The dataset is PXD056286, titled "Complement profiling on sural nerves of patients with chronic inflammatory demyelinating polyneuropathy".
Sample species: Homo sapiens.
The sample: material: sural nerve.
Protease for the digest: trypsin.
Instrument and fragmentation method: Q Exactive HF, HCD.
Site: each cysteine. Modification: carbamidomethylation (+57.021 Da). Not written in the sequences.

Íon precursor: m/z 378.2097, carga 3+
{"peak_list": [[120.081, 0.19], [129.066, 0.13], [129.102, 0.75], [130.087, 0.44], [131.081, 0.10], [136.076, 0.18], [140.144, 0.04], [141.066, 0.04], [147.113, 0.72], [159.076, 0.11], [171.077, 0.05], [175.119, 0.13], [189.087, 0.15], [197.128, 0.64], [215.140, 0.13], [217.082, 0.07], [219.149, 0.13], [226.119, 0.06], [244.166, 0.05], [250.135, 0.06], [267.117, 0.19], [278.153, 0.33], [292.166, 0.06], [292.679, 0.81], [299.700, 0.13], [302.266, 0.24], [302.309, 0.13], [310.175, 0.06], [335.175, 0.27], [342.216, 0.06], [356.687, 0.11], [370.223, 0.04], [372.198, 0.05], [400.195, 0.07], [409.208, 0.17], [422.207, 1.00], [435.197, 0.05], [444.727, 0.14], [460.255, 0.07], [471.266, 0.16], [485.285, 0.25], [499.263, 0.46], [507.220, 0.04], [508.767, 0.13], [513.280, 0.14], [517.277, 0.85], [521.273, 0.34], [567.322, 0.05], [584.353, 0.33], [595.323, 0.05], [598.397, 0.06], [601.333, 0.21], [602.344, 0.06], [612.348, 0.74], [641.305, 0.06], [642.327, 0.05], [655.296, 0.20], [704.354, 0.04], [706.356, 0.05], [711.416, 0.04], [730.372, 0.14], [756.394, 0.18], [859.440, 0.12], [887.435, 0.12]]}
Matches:
  VNREIVSGMK (99%)
PTMs: none; Precursor error: +0.2 ppm; Share of listed intensity explained: 54%; Cleavages seen: 9 of 9; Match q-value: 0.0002; Source protein: Rho GDP-dissociation inhibitor 1 (ARHGDIA, P52565); Position in protein: 118-127; Neutral mass: 1131.607 Da
Peak annotations: y4 at 422.207, y9^2 at 517.277, y1-H2O at 129.102, b5 at 612.348, y1 at 147.113, b4 at 499.263, y1-NH3 at 130.087, y5 at 521.273, y2 at 278.153, a5 at 584.353, y3 at 335.175, a4 at 471.266, internal NREI at 513.280, y9-NH3^2 at 508.767, y8^2 at 460.255, internal NRE at 400.195, b4^2 at 250.135, b5-NH3 at 595.323, b6 at 711.416, b3 at 370.223